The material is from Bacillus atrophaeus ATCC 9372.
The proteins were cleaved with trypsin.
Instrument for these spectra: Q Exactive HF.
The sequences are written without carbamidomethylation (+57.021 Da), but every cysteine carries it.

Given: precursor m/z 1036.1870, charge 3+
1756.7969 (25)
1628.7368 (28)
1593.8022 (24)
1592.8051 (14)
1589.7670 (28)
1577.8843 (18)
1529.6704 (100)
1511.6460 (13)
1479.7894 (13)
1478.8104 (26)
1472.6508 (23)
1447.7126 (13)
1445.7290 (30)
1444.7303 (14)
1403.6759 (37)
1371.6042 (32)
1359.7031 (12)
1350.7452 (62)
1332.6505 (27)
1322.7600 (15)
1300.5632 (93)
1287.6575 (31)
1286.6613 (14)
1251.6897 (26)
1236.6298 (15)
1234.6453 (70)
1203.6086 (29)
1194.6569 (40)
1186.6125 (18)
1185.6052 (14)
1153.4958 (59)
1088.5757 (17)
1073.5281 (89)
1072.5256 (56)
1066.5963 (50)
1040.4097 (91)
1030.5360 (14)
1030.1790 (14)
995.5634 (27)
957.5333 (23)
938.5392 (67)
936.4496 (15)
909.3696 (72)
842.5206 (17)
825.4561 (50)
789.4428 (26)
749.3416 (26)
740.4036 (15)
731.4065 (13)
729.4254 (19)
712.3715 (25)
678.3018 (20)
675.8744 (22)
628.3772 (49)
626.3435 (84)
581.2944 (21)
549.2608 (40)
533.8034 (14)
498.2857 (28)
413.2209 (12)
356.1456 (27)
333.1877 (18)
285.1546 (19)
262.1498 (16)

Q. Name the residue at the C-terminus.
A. Arginine (R)

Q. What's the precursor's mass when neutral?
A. 3105.539 Da. Working: subtract the proton mass 1.00728 from the m/z, then multiply by 3.

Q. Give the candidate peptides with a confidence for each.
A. RGVQAAEILGAQGVQVGTAFLMCAESEASR
Reliability: confident

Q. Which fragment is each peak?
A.
262.1498	y2
333.1877	y3
549.2608	y5
678.3018	y6
749.3416	y7
909.3696	y8
1040.4097	y9
1153.4958	y10
1300.5632	y11
1371.6042	y12
1472.6508	y13
1529.6704	y14
1628.7368	y15
1756.7969	y16
712.3715	b7
825.4561	b8
938.5392	b9
995.5634	b10
498.2857	b10^2
1066.5963	b11
533.8034	b11^2
1194.6569	b12
1251.6897	b13
626.3435	b13^2
1350.7452	b14
675.8744	b14^2
1478.8104	b15
1577.8843	b16
789.4428	b16^2
1511.6460	y14-18
1234.6453	b13-17
1322.7600	a14
1030.1790	precursor-18^3
285.1546	int GVQ

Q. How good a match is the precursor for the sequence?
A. The calculated m/z comes out at 1036.1851, for an error of +1.8 ppm.

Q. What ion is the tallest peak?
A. You are looking at y14 at m/z 1529.6704, which corresponds to the last 14 residues (GTAFLMCAESEASR), charge 1+.

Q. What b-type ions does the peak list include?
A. b7, b8, b9, b10, b11, b12, b13, b14, b15 and b16.

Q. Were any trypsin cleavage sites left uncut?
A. Missed sites: 1, after R1.